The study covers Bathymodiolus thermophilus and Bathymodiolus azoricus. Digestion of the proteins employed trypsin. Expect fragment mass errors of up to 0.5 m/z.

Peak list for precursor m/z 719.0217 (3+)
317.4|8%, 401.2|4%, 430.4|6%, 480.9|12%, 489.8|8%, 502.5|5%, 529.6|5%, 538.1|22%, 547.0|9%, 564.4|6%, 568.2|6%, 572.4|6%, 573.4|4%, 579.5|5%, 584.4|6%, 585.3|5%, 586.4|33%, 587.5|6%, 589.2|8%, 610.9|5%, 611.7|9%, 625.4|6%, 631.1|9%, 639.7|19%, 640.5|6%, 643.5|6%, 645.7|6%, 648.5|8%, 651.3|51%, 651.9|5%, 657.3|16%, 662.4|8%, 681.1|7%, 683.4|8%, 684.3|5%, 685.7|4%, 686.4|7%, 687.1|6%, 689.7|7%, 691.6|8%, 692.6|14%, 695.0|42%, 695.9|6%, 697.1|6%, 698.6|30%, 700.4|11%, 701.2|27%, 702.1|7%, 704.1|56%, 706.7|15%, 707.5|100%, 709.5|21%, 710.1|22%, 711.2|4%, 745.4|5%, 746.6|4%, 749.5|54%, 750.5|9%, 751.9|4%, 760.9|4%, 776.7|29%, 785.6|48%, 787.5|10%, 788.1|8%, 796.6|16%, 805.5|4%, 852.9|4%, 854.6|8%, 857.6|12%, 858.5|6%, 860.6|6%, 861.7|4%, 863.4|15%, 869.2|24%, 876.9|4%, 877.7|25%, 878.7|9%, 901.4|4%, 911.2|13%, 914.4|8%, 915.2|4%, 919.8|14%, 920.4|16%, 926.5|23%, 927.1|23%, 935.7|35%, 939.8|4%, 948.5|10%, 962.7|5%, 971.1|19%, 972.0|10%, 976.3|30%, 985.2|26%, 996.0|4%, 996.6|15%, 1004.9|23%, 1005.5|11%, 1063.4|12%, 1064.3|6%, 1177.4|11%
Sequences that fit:
  ADVDYAHYGANTQYGVIGIK (prob. 0.99)
Modified residues: none
Calculated mass: 2154.0382 Da
Explained intensity: 44%
Precursor neutral mass: 2154.043 Da
Explained peaks:
y3+	317.4
b4+	401.2
y4+	430.4
y5+	529.6
y10++	547.0
b5+	564.4
y6+	586.4
y6+ isotope	587.5
y12++	610.9
b12-H2O++	631.1
b12++	639.7
y18+++	657.3
y13++	692.6
b13-H2O++	695.0
b13++	704.1
y7+	749.5
y7+ isotope	750.5
b14-H2O++	776.7
b14++	785.6
y15++	796.6
b16++	863.4
y8+	877.7
y8+ isotope	878.7
b17-H2O++	911.2
b17++	920.4
y17++	935.7
b18++	948.5
y18-H2O++	976.3
y18++	985.2
b10+	1063.4
b10+ isotope	1064.3
b11+	1177.4